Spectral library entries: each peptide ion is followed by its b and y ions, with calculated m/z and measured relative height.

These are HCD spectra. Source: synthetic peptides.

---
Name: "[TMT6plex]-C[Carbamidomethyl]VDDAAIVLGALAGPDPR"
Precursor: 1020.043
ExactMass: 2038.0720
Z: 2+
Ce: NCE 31
Mz: [175.119, 272.172, 390.201, 489.269, 541.273, 604.296, 719.323, 790.360, 853.453, 861.397, 966.537, 974.481, 1065.605, 1073.550, 1178.689, 1186.634, 1243.655, 1249.726, 1314.693, 1320.763, 1427.777, 1435.790, 1498.814, 1550.817, 1555.835, 1767.915]
h: [30, 1000, 50, 20, 10, 90, 120, 30, 20, 60, 40, 90, 20, 120, 20, 60, 20, 20, 60, 40, 40, 50, 40, 10, 30, 290]
label: ["y1", "y2", "b1", "b2", "y5", "b3", "b4", "b5", "y9", "b6", "y10", "b7", "y11", "b8", "y12", "b9", "b10", "y13", "b11", "y14", "b12", "y15", "b13", "y16", "b14", "b16"]

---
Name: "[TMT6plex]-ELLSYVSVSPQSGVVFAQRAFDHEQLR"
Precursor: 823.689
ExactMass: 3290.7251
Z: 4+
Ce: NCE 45
Mz: [175.119, 288.203, 339.170, 359.213, 391.204, 416.262, 472.297, 508.251, 545.304, 585.381, 672.413, 682.363, 685.850, 759.384, 797.390, 808.918, 835.476, 858.452, 886.963, 930.479, 934.545, 944.458, 994.508, 1015.496, 1021.577, 1043.035, 1086.551, 1179.601]
h: [370, 50, 20, 350, 10, 130, 500, 40, 50, 570, 1000, 710, 10, 40, 40, 30, 470, 30, 40, 80, 160, 40, 60, 80, 140, 80, 40, 60]
label: ["y1", "y2", "y8^3", "b1", "y9^3", "y3", "b2", "y8^2", "y4", "b3", "b4", "y5", "y11^2", "y12^2", "y6", "y13^2", "b5", "y14^2", "y15^2", "y16^2", "b6", "y7", "y17^2", "y8", "b7", "y18^2", "y19^2", "y21^2"]

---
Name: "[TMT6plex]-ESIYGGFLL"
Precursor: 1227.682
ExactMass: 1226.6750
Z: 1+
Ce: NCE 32
Mz: [245.186, 359.213, 446.245, 559.329, 669.361, 722.392, 779.414, 836.435, 983.504, 1096.588]
h: [10, 280, 580, 780, 10, 700, 410, 700, 1000, 580]
label: ["y2", "b1", "b2", "b3", "y6", "b4", "b5", "b6", "b7", "b8"]

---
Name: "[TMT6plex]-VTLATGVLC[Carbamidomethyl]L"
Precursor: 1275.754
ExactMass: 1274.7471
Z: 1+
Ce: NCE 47
Mz: [292.133, 329.239, 430.286, 543.370, 614.407, 715.455, 772.477]
h: [40, 1000, 950, 340, 210, 50, 40]
label: ["y2", "b1", "b2", "b3", "b4", "b5", "b6"]

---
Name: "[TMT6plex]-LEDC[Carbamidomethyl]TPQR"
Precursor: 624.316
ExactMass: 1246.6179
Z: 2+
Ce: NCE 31
Mz: [175.119, 343.254, 400.230, 472.297, 587.324, 661.309, 747.354, 776.336, 848.402, 905.378, 1073.513]
h: [430, 160, 60, 80, 860, 1000, 70, 150, 640, 180, 340]
label: ["y1", "b1", "y3", "b2", "b3", "y5", "b4", "y6", "b5", "y7", "b7"]

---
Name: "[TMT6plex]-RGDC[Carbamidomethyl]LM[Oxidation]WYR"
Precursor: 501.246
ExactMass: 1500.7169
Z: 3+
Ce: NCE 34
Mz: [175.119, 193.639, 222.150, 279.664, 338.182, 359.679, 392.694, 416.221, 489.739, 524.262, 558.320, 582.778, 664.310, 671.297, 784.381, 831.434, 944.412, 978.470]
h: [240, 30, 10, 1000, 80, 140, 10, 120, 200, 330, 80, 80, 30, 70, 10, 10, 40, 10]
label: ["y1", "b1^2", "b2^2", "b3^2", "y2", "b4^2", "y5^2", "b5^2", "b6^2", "y3", "b3", "b7^2", "b8^2", "y4", "y5", "b5", "y6", "b6"]

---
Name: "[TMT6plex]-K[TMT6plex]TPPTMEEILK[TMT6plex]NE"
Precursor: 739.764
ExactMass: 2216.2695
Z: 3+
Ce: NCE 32
Mz: [148.060, 262.103, 294.218, 344.742, 393.268, 423.268, 487.790, 492.318, 557.838, 587.428, 619.361, 622.360, 686.881, 716.881, 732.445, 743.423, 765.408, 799.965, 845.529, 974.572, 978.594, 983.629, 1103.615, 1114.669, 1234.655, 1243.712, 1335.703, 1372.755, 1432.755, 1529.808]
h: [30, 40, 100, 520, 60, 30, 50, 350, 230, 230, 560, 460, 1000, 20, 640, 420, 160, 130, 210, 180, 20, 30, 110, 20, 70, 20, 40, 50, 40, 40]
label: ["y1", "y2", "b1^2", "b2^2", "b3^2", "y5^2", "y6^2", "b5^2", "b6^2", "b1", "y3", "b7^2", "b8^2", "y10^2", "y4", "b9^2", "y11^2", "b10^2", "y5", "y6", "b11^2", "b5", "y7", "b6", "y8", "b7", "y9", "b8", "y10", "y11"]

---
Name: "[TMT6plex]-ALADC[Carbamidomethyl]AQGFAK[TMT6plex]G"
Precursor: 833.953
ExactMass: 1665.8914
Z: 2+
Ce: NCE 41
Mz: [301.207, 414.291, 433.297, 485.328, 504.334, 600.355, 651.403, 708.424, 760.386, 796.437, 831.423, 836.483, 907.520, 959.482, 1016.503, 1067.551, 1163.572, 1182.578, 1234.609, 1253.615, 1366.699]
h: [1000, 630, 300, 290, 330, 890, 140, 330, 330, 10, 200, 120, 90, 210, 190, 110, 80, 50, 60, 40, 30]
label: ["b1", "b2", "y2", "b3", "y3", "b4", "y4", "y5", "b5", "b11^2", "b6", "y6", "y7", "b7", "b8", "y8", "b9", "y9", "b10", "y10", "y11"]

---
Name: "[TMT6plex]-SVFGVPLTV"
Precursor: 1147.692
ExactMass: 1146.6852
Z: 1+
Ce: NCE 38
Mz: [219.134, 317.202, 416.271, 429.271, 563.339, 620.361, 719.429]
h: [50, 340, 350, 30, 330, 1000, 190]
label: ["y2", "b1", "b2", "y4", "b3", "b4", "b5"]

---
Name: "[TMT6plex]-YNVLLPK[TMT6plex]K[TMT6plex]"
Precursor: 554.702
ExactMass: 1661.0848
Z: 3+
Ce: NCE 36
Mz: [367.270, 376.276, 393.234, 415.797, 472.339, 507.276, 528.881, 578.415, 606.345, 635.437, 643.915, 719.429, 733.534, 830.586, 832.513, 943.670, 1056.755, 1155.823]
h: [10, 320, 330, 1000, 380, 410, 320, 110, 590, 450, 130, 680, 70, 960, 570, 260, 140, 20]
label: ["y2^2", "y1", "b1", "y3^2", "y4^2", "b2", "y5^2", "y6^2", "b3", "y7^2", "b7^2", "b4", "y2", "y3", "b5", "y4", "y5", "y6"]

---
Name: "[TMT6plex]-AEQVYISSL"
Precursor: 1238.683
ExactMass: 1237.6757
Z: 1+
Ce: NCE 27
Mz: [301.207, 430.250, 558.308, 657.377, 820.440, 933.524, 1020.556, 1107.588]
h: [60, 180, 340, 750, 900, 1000, 400, 170]
label: ["b1", "b2", "b3", "b4", "b5", "b6", "b7", "b8"]